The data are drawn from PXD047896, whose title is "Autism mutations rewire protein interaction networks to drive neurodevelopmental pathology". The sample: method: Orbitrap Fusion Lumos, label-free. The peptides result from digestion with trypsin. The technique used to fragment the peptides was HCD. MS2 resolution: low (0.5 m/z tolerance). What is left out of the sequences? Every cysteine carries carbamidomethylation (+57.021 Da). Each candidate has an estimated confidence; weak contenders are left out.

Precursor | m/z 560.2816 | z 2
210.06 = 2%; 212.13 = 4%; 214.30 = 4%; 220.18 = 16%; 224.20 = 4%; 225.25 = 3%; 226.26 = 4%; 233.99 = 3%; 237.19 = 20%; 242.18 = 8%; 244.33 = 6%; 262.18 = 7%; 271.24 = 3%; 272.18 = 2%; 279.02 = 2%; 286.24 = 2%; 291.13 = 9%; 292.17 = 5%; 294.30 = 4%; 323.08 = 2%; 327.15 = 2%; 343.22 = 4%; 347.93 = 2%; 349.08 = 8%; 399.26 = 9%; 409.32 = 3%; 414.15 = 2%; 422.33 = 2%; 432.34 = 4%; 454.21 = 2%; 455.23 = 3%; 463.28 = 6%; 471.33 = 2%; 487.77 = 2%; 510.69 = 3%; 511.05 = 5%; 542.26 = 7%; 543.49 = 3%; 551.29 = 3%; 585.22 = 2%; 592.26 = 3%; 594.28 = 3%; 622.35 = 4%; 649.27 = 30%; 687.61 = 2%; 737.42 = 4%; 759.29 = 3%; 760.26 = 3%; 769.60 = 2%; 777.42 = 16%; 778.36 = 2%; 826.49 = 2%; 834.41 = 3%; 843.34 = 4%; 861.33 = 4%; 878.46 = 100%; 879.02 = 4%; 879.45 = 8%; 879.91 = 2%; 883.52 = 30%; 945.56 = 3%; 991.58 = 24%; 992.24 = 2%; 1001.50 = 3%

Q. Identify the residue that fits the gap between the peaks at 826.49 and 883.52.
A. That is a gap of 57.03, so it matches glycine (G) (residue mass 57.02).

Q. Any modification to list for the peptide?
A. No, nothing to report.

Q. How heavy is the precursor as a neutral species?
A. 1118.549 Da = 2 × (m/z − 1.00728).

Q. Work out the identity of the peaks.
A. b2-NH3 220.18 | b2 237.19 | y2 262.18 | b3 294.30 | y3 399.26 | b5 422.33 | y8 826.49 | y9 883.52

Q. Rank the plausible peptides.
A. VHGGALGEHDK
Certainty: 0.99

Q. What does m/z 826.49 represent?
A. m/z 826.49 is due to y8, that is, the last 8 residues (GALGEHDK), charge 1+.

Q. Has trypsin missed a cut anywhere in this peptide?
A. Count: 0.

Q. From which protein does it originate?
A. SH3KBP1-binding protein 1 (SHKBP1, Q8TBC3), residues 247 to 257.

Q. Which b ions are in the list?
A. b2, b3 and b5.